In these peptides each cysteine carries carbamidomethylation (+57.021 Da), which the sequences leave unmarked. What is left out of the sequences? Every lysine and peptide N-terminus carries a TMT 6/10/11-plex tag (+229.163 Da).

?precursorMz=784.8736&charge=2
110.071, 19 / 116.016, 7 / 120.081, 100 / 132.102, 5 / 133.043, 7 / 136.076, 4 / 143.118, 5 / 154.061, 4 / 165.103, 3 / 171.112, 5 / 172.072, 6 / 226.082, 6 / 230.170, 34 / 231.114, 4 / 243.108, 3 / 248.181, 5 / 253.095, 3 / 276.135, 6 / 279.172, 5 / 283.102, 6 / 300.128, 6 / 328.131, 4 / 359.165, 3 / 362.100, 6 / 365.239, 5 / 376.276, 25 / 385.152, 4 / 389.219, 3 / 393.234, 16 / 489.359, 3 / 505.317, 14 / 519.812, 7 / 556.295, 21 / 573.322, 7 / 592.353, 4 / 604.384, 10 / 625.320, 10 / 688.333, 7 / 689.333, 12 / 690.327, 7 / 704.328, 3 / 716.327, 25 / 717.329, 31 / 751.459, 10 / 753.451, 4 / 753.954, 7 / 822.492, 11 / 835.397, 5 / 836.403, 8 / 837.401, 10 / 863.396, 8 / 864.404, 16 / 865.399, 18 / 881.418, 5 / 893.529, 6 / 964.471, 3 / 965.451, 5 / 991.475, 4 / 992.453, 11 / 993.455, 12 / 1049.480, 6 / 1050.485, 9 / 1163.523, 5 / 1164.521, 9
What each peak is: y1 (132.102), y2 (279.172), b1 (393.234), b2 (556.295), b3 (716.327), b4 (863.396), y3-H2O (389.219), a1 (365.239), a3 (688.333), a4 (835.397), internal QGN (300.128), imm. F (120.081), imm. C(cam) (133.043), imm. Y (136.076), intact tag (230.170)
What it could be:
1. YYCFQGNQFL, 99%
Elemental formula: C71[13C]4H102N15[15N]O19S
Calculated monoisotopic mass: 1567.7332 Da
Precursor mass error: -0.4 ppm
Share of listed intensity explained: 39%
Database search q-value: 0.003
Species: Homo sapiens
Measured neutral mass: 1567.733 Da
Order not shown by the fragments: Q5-Q8

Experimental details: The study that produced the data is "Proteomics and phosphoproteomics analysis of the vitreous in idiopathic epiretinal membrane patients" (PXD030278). In terms of species, the sample is from Homo sapiens. Sample conditions: material: vitreous humor. Digest: trypsin. How were the spectra acquired? On Orbitrap Exploris 480, using HCD.